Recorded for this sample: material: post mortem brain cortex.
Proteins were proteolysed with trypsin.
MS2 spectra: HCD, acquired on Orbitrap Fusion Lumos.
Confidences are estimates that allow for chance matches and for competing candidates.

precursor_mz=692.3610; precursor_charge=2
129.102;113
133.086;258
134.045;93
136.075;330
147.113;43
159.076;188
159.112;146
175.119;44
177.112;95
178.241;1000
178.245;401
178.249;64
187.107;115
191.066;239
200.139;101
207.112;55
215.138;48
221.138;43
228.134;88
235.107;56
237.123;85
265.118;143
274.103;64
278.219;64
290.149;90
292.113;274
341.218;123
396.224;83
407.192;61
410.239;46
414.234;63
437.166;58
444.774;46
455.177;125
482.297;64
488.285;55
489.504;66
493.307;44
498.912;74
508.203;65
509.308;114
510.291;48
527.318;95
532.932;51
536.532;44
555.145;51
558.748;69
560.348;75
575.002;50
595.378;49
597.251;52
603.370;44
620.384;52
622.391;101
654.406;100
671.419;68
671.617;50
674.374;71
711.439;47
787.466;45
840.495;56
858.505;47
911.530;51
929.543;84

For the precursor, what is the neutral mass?
Using (m/z − 1.00728) × 2, the mass is 1382.707 Da.

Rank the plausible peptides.
SVINLLFAAYTGD
Confidence: 0.99

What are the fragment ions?
y1	134.045
imm Y	136.075
a2	159.112
b2	187.107
y2	191.066
y3-H2O	274.103
int. FAA	290.149
y3	292.113
int. INL	341.218
b4-H2O	396.224
int. AAYT	407.192
b4	414.234
y4-H2O	437.166
y4	455.177
int. NLLF	488.285
y5-H2O	508.203
b5-H2O	509.308
b5-NH3	510.291
b5	527.318
y6	597.251
b6-H2O	622.391
b7	787.466
b8-H2O	840.495
b8	858.505
b9-H2O	911.530
b9	929.543

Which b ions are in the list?
b2, b4, b5, b7, b8 and b9.